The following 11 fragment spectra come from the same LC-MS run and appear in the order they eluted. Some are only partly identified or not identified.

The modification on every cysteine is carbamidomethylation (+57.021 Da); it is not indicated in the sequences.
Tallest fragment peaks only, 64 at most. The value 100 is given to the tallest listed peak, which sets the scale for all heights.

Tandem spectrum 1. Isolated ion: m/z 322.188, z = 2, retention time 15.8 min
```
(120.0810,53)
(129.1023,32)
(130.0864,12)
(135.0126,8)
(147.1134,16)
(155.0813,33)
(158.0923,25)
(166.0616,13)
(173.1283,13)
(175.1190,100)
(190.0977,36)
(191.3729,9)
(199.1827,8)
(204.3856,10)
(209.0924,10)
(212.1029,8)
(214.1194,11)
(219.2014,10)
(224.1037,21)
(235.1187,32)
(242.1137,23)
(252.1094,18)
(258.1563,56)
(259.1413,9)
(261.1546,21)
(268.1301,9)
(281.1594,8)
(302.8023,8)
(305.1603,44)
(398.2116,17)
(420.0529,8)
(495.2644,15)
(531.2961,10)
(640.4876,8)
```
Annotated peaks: no ion series assigned
Best match: no peptide assigned
Observed mass: 642.361 Da

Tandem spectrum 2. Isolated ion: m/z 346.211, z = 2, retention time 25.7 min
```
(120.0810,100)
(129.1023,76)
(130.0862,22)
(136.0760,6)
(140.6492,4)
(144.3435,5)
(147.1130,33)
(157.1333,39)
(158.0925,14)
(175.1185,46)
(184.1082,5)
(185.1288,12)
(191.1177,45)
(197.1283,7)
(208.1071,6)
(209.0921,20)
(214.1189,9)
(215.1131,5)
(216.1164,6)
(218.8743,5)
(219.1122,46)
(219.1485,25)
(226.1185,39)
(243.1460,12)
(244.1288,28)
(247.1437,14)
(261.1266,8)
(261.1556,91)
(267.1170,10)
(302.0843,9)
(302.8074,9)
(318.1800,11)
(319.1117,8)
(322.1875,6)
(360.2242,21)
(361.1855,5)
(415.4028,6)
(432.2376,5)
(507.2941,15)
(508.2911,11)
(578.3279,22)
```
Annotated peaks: no ion series assigned
Best match: no confident match
Observed mass: 690.407 Da

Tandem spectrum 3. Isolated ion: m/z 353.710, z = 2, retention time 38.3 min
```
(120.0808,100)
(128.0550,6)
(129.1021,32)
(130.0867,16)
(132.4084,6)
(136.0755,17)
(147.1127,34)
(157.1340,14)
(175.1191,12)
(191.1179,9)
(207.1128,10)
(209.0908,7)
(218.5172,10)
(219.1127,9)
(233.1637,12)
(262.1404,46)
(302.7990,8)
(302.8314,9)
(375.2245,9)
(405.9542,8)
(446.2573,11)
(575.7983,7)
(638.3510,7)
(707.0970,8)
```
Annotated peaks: no ion series assigned
Best match: unassigned
Observed mass: 705.405 Da

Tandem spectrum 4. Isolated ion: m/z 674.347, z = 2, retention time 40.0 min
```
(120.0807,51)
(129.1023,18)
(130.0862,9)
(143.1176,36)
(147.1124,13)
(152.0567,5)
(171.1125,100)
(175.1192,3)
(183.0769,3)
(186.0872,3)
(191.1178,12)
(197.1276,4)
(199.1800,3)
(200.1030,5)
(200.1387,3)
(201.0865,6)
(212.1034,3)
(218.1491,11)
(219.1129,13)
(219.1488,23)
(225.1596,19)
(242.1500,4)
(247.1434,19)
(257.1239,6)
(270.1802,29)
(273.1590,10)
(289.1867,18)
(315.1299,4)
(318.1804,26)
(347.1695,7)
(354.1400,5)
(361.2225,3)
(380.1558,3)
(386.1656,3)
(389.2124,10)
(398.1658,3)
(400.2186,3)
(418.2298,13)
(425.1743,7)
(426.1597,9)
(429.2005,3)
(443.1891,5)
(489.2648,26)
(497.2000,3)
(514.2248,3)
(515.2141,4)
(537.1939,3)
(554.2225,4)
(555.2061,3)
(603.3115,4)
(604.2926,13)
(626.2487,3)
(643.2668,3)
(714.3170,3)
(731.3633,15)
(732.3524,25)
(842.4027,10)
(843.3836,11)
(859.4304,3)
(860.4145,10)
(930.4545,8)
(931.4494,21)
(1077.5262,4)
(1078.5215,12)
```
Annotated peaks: no ion series assigned
Best match: no confident match
Observed mass: 1346.679 Da
Some peaks fit a peptide that may have been co-isolated: VAVFAQGANAEAAK/2 at m/z 673.86, with 147.11 -> y1 | 171.11 -> b2 | 218.15 -> y2 | 270.18 -> b3 | 289.19 -> y3 | 418.23 -> y4 | 489.26 -> y5 | 603.31 -> y6 | 731.36 -> y8 | 859.43 -> y9 | 1077.53 -> y11

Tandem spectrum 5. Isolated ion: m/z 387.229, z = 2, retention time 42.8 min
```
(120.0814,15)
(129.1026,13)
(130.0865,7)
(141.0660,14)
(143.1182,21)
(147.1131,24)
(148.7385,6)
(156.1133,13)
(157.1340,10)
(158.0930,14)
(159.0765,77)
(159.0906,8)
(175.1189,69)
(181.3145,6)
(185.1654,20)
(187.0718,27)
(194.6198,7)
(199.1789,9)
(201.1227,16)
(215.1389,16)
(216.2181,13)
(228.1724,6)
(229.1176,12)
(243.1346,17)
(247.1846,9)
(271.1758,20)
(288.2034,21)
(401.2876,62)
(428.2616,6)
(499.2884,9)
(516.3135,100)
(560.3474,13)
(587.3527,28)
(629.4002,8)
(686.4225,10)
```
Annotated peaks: 158.09 -> y1-NH3 | 175.12 -> y1 | 201.12 -> internal ID-CO | 229.12 -> internal ID | 271.18 -> y2-NH3 | 288.20 -> y2 | 401.29 -> y3 | 499.29 -> y4-NH3 | 516.31 -> y4 | 629.40 -> y5 | 686.42 -> y6
Best match: SGIDIIR
Conf.: very strong
Other contenders: none found
Modifications: none | Elemental formula: C33H60N10O11 | Observed mass: 772.443 Da

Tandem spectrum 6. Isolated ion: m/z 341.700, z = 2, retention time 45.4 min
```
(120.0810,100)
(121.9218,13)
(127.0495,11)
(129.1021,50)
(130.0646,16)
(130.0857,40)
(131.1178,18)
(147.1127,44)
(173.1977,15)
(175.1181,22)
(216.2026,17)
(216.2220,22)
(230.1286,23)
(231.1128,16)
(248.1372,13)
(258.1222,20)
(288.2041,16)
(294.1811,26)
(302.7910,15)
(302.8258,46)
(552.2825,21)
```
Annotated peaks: no ion series assigned
Best match: unassigned
Observed mass: 681.385 Da

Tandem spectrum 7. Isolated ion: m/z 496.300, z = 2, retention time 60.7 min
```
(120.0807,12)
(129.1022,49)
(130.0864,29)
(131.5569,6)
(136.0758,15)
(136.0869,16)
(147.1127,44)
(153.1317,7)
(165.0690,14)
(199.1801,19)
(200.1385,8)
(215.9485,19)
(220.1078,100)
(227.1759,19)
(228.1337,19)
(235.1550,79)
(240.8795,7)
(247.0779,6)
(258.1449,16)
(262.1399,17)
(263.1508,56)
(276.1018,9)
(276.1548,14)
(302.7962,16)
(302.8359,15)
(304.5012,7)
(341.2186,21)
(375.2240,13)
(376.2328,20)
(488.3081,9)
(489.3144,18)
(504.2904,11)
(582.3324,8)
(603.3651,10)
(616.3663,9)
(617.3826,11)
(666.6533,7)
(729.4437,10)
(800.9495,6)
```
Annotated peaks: 129.10 -> y1-H2O | 130.09 -> y1-NH3 | 136.08 -> imm(Y) | 147.11 -> y1 | 262.14 -> y2 | 375.22 -> y3 | 488.31 -> y4 | 504.29 -> b4 | 617.38 -> b5
Best match: IYRALLDK
Conf.: moderate
Other contenders: none found
Observed mass: 990.585 Da

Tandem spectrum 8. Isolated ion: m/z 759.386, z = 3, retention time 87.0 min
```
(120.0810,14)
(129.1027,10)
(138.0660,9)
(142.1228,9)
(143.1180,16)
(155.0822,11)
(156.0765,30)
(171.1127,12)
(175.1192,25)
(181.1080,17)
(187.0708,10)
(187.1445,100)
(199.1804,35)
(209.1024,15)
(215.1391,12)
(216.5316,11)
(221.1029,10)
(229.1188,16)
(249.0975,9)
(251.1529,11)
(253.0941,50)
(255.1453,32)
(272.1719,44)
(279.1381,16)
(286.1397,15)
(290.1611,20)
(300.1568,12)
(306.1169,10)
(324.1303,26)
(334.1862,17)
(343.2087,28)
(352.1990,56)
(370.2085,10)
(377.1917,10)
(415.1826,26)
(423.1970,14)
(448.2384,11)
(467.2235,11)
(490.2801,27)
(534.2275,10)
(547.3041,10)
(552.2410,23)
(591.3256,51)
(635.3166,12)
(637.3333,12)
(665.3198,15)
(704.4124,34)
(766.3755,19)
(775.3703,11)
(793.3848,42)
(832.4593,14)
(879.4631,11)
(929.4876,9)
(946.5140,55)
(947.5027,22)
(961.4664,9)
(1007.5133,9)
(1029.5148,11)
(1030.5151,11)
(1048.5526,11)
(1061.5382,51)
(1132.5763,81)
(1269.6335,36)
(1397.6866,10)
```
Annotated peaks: no ion series assigned
Best match: unknown
Observed mass: 2275.136 Da

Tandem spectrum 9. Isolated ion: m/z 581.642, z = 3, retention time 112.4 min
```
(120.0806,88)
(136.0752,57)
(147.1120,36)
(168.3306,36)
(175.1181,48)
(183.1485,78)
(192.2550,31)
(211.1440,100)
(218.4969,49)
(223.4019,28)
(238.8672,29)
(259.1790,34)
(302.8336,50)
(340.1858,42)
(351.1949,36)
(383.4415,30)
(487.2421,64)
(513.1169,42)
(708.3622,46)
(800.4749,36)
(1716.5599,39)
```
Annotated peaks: no ion series assigned
Best match: unassigned
Observed mass: 1741.904 Da

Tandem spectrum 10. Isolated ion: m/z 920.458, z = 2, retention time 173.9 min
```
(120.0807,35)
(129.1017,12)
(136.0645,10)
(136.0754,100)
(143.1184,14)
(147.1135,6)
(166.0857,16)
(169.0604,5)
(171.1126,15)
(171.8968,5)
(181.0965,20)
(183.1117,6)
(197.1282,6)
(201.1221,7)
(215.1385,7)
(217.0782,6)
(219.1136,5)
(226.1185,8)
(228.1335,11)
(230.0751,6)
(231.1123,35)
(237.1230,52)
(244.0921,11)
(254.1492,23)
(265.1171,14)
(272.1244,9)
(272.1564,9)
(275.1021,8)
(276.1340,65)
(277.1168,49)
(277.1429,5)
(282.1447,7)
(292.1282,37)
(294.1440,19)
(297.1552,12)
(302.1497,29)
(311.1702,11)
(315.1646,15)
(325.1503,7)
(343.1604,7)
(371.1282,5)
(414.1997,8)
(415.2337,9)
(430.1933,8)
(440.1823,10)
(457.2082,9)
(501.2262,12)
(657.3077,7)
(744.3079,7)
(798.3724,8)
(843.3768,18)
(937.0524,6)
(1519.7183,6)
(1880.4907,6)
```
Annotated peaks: no ion series assigned
Best match: unknown
Observed mass: 1838.901 Da

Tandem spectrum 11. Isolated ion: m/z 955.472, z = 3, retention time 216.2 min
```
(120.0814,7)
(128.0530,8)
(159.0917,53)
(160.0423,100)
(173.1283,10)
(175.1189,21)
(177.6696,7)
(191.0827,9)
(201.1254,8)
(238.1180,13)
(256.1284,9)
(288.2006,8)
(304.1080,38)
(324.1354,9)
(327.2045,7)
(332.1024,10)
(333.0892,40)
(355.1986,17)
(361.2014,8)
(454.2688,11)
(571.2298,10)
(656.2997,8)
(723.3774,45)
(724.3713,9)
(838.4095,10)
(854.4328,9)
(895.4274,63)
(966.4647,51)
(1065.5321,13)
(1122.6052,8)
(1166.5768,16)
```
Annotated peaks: no ion series assigned
Best match: unassigned
Observed mass: 2863.394 Da

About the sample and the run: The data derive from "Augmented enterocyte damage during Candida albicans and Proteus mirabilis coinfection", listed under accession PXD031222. Species in the dataset: Candida albicans and Proteus mirabilis HI4320. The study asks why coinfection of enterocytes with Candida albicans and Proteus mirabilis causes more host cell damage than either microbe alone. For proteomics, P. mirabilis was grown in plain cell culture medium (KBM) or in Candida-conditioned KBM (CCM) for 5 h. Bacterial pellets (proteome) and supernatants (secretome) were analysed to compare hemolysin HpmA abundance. Pellets were bead-beaten in SDS lysis buffer; supernatants were concentrated on C4 SPE. Proteins were reduced, alkylated, acetone-precipitated and digested with trypsin/LysC. Nano-LC on a 50 cm C18 column, positive ESI, Q Exactive HF data-dependent Top15 HCD, label-free. Sample conditions: strain: HI4320; medium: KBM cell culture medium; treatment: none (unconditioned medium); time: 5 h. Digestion of the proteins employed trypsin. Instrument of acquisition: Q Exactive HF.